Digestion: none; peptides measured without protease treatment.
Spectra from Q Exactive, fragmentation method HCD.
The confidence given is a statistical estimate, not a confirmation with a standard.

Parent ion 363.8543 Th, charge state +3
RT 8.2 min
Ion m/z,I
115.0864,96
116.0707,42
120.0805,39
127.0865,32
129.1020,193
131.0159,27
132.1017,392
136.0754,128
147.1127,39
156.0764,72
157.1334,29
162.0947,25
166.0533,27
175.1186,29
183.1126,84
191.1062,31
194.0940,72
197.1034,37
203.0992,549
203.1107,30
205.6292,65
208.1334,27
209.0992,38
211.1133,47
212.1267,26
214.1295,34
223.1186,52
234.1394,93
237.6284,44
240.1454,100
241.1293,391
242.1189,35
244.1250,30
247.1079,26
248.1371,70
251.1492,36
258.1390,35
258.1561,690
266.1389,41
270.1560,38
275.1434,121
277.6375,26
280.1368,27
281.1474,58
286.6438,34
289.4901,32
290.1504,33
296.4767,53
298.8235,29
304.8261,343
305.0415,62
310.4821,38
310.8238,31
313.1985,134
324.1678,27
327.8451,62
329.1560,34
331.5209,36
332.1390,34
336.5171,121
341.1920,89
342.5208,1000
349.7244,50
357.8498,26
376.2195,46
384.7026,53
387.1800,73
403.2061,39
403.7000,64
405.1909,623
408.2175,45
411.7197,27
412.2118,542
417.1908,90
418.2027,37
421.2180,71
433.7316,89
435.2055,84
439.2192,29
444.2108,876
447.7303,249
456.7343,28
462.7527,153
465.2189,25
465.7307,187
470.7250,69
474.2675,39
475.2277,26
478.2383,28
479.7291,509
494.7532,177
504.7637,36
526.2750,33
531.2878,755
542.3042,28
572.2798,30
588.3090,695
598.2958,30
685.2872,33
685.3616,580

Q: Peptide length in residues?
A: Length: 10 residues.

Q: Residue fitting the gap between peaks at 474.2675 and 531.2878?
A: The match is glycine (G): gap 57.0203, residue mass 57.0215.

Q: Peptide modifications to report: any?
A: Yes. Present: oxidation on M3.

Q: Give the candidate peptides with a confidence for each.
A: TRM(ox)PGGRDAL
Chance of being right: 99%
Close rivals: none found

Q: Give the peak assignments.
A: 132.1017 -> y1, 194.0940 -> b3-H2O++, 203.0992 -> b3++, 214.1295 -> int(GR), 240.1454 -> b2-H2O, 241.1293 -> b2-NH3, 258.1561 -> b2, 280.1368 -> b5++, 329.1560 -> int(GRD), 341.1920 -> b3-CH4SO, 342.5208 -> precursor-CH4SO+++, 357.8498 -> precursor-H2O+++, 387.1800 -> b3-H2O, 405.1909 -> b3, 435.2055 -> b8-H2O++, 444.2108 -> b8++, 462.7527 -> y9-CH4SO++, 470.7250 -> b9-H2O++, 474.2675 -> y4, 479.7291 -> b9++, 494.7532 -> y9++, 531.2878 -> y5, 588.3090 -> y6, 685.3616 -> y7

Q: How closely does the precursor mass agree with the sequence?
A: Calculated m/z: 363.8538; error: +1.3 ppm.

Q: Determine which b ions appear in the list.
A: b2, b3, b5, b8 and b9.

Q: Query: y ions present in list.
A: y1, y4, y5, y6, y7 and y9.

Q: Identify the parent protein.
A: Collagen alpha-1(VI) chain (COL6A1, P12109), residues 104 to 113.